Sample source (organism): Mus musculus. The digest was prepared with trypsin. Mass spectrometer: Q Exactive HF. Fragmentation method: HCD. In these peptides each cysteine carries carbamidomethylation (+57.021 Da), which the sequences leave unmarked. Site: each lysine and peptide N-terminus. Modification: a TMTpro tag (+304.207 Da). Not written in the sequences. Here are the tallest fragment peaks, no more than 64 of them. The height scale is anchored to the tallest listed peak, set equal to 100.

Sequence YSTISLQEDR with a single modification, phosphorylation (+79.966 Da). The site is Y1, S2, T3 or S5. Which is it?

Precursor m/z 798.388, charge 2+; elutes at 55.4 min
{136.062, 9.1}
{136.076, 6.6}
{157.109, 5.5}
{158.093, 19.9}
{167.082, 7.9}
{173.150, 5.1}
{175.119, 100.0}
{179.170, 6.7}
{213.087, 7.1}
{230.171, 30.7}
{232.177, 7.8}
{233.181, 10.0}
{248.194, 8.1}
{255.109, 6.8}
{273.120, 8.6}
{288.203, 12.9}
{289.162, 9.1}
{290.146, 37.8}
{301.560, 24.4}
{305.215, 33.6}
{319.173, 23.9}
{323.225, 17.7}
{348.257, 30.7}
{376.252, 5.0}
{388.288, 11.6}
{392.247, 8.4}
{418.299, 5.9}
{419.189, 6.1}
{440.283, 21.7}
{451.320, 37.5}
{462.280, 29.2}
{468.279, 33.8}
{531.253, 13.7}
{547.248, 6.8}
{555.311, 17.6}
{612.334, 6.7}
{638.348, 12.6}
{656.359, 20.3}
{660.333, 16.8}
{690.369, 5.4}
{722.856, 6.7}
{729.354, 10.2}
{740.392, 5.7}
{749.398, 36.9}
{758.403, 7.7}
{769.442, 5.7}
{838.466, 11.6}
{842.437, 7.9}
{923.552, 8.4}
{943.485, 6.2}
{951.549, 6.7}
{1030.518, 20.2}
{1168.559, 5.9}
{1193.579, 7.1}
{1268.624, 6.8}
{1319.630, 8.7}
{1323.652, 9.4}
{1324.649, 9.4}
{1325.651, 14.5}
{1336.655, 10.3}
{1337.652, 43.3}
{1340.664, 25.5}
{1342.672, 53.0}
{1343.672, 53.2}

The modification lies on S5, hence YSTIS[Phospho]LQEDR. Modification at S5 explains b3 at 656.359 and b4 at 769.442; modification at T3 does not. b2 at 555.311, b3 at 656.359 and b4 at 769.442 will fit S5 but will not fit S2. It is S5, and not Y1, that fits b1 at 468.279, b2 at 555.311 and b3 at 656.359.

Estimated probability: 99%
Peak labels: immonium Y = 136.08, y1-18 = 157.11, y1-17 = 158.09, y1 = 175.12, y2-17 = 273.12, y2 = 290.15, cleaved tag = 305.22, y3 = 419.19, a1 = 440.28, b1 = 468.28, y4 = 547.25, b2 = 555.31, b3-18 = 638.35, b3 = 656.36, y5 = 660.33, y6-98 = 729.35, parent-98^2 = 749.40, b4 = 769.44, b5-98 = 838.47, y7-98 = 842.44, y8-98 = 943.49, b6-98 = 951.55, y9-98 = 1030.52